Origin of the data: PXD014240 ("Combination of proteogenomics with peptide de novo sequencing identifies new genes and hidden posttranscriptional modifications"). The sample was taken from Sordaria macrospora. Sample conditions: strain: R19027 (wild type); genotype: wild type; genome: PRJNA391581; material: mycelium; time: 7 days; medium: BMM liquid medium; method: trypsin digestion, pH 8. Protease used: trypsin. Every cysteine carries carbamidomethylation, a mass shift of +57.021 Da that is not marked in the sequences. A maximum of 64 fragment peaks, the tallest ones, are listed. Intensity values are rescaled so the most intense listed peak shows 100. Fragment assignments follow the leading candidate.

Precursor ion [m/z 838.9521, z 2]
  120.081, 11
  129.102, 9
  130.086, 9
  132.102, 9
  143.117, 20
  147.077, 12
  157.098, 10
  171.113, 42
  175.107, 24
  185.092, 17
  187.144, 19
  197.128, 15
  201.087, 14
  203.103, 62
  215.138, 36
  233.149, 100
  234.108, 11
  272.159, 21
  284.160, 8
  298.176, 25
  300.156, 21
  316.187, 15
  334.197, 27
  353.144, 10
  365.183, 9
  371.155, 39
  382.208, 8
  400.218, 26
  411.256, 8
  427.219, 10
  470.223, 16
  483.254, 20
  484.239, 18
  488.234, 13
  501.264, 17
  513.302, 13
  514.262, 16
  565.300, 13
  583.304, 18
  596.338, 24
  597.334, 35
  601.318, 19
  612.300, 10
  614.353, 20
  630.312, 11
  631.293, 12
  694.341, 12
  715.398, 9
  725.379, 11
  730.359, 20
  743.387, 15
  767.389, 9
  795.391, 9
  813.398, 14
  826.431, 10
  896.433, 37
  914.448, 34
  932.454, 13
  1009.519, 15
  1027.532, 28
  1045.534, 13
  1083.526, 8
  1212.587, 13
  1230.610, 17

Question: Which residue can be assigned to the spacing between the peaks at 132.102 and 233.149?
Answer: Peak-to-peak difference 101.047; matches threonine (T), residue mass 101.048.

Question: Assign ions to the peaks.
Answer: {"132.102": "y1 +L", "233.149": "y2 +T", "334.197": "y3 +T", "171.113": "b2 +VA", "300.156": "b3 +E", "488.234": "b5 +ST", "601.318": "b6 +L", "730.359": "b7 +E", "932.454": "b9 +TT", "1045.534": "b10 +L", "1230.610": "b12 +GQ", "215.138": "y2-H2O", "316.187": "y3-H2O", "614.353": "y6-H2O", "470.223": "b5-H2O", "583.304": "b6-H2O", "813.398": "b8-H2O", "914.448": "b9-H2O", "1027.532": "b10-H2O", "143.117": "a2", "272.159": "a3", "175.107": "int. TT-CO", "185.092": "int. TT-H2O", "201.087": "int. AE", "203.103": "int. TT", "400.218": "int. TLGQ"}

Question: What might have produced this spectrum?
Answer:
- VAESTLETTLGQITTL, 0.99

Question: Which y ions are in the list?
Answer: y1, y2 and y3.